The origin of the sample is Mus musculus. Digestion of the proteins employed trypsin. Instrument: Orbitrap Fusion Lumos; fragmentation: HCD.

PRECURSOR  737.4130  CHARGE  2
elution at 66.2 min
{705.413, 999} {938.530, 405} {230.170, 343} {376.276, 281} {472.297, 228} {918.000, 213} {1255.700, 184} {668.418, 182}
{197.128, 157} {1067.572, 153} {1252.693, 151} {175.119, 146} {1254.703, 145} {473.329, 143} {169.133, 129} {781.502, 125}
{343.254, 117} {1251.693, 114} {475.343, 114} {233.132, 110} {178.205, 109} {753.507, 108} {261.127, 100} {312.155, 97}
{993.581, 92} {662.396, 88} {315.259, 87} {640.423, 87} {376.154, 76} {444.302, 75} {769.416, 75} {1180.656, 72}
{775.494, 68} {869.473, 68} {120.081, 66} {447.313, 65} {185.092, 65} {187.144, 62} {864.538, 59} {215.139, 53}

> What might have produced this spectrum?
[+229.1629]-LEPVIM[+15.9949]ELER
Certainty: very strong, 99%

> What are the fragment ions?
175.119 y1, 230.170 cleaved tag, 315.259 a1, 343.254 b1, 444.302 a2, 472.297 b2, 640.423 a4, 668.418 b4, 705.413 p-CH4SO²⁺, 753.507 a5, 781.502 b5, 864.538 b6-CH4SO, 938.530 y8-CH4SO, 993.581 b7-CH4SO, 1067.572 y9-CH4SO

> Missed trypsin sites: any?
Missed sites: 0.